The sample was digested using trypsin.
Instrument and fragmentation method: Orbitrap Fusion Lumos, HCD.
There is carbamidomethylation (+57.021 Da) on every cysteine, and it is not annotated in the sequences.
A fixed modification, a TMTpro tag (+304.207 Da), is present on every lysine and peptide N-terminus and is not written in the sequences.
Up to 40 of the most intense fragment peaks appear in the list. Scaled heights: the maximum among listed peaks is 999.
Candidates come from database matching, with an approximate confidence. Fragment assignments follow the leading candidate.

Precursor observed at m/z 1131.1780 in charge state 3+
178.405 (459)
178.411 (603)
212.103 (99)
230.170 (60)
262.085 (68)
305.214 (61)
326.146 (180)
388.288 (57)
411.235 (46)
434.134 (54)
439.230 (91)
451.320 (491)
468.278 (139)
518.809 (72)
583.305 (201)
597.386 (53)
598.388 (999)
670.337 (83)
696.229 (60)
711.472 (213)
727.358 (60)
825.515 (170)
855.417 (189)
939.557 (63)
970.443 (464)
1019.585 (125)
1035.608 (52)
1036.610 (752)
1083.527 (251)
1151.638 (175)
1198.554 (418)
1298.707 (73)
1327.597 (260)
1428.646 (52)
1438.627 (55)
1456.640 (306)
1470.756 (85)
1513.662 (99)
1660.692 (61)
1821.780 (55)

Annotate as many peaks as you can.
451.320 (y1) | 598.388 (y2) | 711.472 (y3) | 825.515 (y4) | 939.557 (y5) | 1036.610 (y6) | 518.809 (y6^2) | 1151.638 (y7) | 1298.707 (y8) | 1470.756 (y10) | 468.278 (b1) | 583.305 (b2) | 670.337 (b3) | 727.358 (b4) | 855.417 (b5) | 970.443 (b6) | 1083.527 (b7) | 1198.554 (b8) | 1327.597 (b9) | 1456.640 (b10) | 1513.662 (b11) | 1660.692 (b12) | 1019.585 (y6-NH3) | 1438.627 (b10-H2O) | 1428.646 (a10) | 212.103 (int PN) | 262.085 (int M(+15.99)N) | 326.146 (int PNN) | 434.134 (int NM(+15.99)GD) | 439.230 (int PNNI) | 305.214 (whole tag)

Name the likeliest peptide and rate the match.
YDSGQDLDEEGM(+15.99)NM(+15.99)GDFDPNNIFK, probability 99%

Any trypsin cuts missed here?
The peptide contains none.